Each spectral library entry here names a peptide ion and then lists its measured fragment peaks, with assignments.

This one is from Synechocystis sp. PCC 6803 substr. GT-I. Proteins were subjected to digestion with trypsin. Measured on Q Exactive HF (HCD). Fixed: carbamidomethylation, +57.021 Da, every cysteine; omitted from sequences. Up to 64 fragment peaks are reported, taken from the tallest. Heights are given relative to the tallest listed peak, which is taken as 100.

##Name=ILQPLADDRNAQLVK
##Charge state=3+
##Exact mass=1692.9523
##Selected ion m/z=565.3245
129.10	8 "y1-H2O+"
130.09	8 "y1-NH3+"
131.12	4
147.11	16 "y1+"
181.10	2
183.15	7 "int. PL-CO"
199.18	48 "a2+"
208.11	3
209.09	4
211.14	4 "int. PL"
211.41	3
225.12	3
227.18	21 "b2+"
242.15	12 "int. LQ"
246.18	10 "y2+"
294.18	3
317.19	3
355.23	8 "b3+"
359.27	4 "y3+"
397.21	4 "int. PLAD"
447.25	3 "y12+++"
472.27	15 "y8++"
477.24	2
482.73	4
483.93	15
491.24	18
507.26	3
519.25	4
529.78	5 "y9++"
533.79	2
546.26	3
547.78	13
597.32	2
602.81	5
603.31	5
618.32	6
621.84	11 "y11++"
652.34	4
661.35	3
661.86	5 "y12-NH3++"
670.37	100 "y12++"
716.89	3
725.39	24 "y13-H2O++"
725.89	41 "y13-NH3++"
731.41	4
734.40	10 "y13++"
773.42	2
790.94	6 "y14++"
791.44	7 "y14++ isotope"
802.44	3
828.51	3 "y7+"
884.42	2
889.47	4
943.53	4 "y8+"
981.48	6
1092.51	6
1094.56	8
1129.60	5 "y10+"
1165.63	3
1193.63	7
1205.59	4
1242.68	3 "y11+"
1304.66	2
1339.74	4 "y12+"
END
Estimated confidence: almost certain, 99%

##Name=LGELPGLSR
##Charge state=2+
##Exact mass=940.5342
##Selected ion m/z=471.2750
70.07	9 "immonium P"
72.08	1
74.06	3
84.04	3 "immonium E-H2O"
86.10	63 "immonium L/I"
99.06	2
101.07	2
102.06	14 "immonium E"
136.08	4
143.12	5 "a2+"
155.08	2 "int. PG"
171.11	32 "b2+"
175.12	5 "y1+"
187.07	5 "int. GE"
187.09	1
197.13	3
199.11	1
199.18	6
209.42	3
215.14	4 "int. EL-CO"
227.18	2
230.13	2
243.13	6 "int. EL"
255.15	1
258.12	1
262.15	3 "y2+"
265.16	19 "y5++"
268.17	2 "int. LPG"
272.16	6 "a3+"
272.17	2
300.16	58 "b3+"
321.70	2 "y6++"
357.22	5
367.23	2
385.24	5 "a4+"
413.24	5 "b4+"
432.26	7 "y4+"
486.30	3
511.30	1 "y5-H2O+"
512.28	4 "y5-NH3+"
515.33	2
529.31	100 "y5+"
616.38	2
642.39	12 "y6+"
713.43	3
771.44	4 "y7+"
828.46	8 "y8+"
END
Estimated confidence: almost certain, 99%